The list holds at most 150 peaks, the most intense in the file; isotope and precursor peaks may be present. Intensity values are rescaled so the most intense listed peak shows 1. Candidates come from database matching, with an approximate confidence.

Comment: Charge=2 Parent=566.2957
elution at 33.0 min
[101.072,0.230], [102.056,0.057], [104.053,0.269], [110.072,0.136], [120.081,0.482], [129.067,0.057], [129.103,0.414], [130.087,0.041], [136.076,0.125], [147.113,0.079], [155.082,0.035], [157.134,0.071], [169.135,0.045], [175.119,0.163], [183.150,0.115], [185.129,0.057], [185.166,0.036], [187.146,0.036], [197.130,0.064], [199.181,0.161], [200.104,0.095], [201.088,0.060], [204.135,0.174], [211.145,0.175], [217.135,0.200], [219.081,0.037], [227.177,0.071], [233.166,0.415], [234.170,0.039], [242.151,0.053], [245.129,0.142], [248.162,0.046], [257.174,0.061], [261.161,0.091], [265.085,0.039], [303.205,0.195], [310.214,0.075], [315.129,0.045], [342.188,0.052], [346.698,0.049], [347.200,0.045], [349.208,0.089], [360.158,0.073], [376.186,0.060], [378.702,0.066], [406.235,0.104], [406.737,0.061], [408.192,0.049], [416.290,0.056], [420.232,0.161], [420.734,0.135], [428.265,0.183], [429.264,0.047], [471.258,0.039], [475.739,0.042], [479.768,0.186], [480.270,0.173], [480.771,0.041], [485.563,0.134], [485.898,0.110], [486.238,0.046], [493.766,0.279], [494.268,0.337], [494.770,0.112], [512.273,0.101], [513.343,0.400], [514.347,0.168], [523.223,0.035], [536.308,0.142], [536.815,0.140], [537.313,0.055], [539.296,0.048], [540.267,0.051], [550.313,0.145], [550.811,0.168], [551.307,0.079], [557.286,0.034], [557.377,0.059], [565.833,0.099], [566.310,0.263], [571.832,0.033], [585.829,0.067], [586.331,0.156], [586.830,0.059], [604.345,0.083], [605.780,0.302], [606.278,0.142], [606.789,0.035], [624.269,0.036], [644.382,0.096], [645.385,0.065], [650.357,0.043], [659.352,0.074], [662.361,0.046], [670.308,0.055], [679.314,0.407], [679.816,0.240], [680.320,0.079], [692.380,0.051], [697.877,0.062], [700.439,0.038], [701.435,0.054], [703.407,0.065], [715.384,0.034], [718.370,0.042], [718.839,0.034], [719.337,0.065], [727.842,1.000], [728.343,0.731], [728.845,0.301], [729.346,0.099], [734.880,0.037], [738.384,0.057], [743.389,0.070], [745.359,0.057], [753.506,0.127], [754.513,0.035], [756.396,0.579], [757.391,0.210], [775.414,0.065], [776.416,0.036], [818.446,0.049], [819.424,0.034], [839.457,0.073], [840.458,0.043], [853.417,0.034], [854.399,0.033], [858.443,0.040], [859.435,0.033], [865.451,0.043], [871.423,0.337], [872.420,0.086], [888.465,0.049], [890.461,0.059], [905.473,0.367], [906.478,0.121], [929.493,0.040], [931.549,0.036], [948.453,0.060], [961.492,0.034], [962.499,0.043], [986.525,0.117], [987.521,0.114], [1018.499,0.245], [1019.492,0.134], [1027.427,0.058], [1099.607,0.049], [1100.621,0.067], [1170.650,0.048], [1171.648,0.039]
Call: IFDPFYTTK
Probability correct: 99%
Lower-ranked matches: n/a
Modified residues: none
Precursor error: +10.6 ppm
Matched intensity: 22%
Measured neutral mass: 1130.577 Da
What each peak is: [(120.081, "imm F"), (129.103, "y(1)-H2O+"), (130.087, "y(1)-NH3+"), (136.076, "imm Y"), (147.113, "y(1)+"), (233.166, "a(2)+"), (234.170, "a(2)+ isotope"), (248.162, "y(2)+"), (261.161, "b(2)+"), (349.208, "y(3)+"), (360.158, "int FDP"), (376.186, "b(3)+"), (378.702, "y(6)++"), (408.192, "int PFY"), (494.268, "y(4)-H2O+"), (512.273, "y(4)+"), (523.223, "int DPFY"), (557.286, "p-H2O++"), (738.384, "y(6)-H2O+"), (756.396, "y(6)+"), (853.417, "y(7)-H2O+"), (854.399, "y(7)-NH3+"), (871.423, "y(7)+"), (872.420, "y(7)+ isotope"), (1018.499, "y(8)+")]
Likely co-fragmented peptide: KIANAHGFFIAQADMMPLVGK [z=4] - y(2)+ 204.135, y(3)+ 303.205, y(4)+ 416.290, y(5)+ 513.343, y(6)+ 644.382, b(8)+ 839.457, y(9)+ 961.492, b(9)+ 986.525, b(10)+ 1099.607, b(11)+ 1170.650

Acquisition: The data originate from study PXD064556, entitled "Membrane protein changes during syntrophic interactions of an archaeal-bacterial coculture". The study's record names Nitratidesulfovibrio vulgaris str. Hildenborough and Methanococcus maripaludis S2. Sample details: material: whole cells; medium: CCMA medium, anaerobic, 37 °C; time: stationary phase. Digestion: trypsin. Instrument and fragmentation method: Orbitrap Exploris 480, HCD.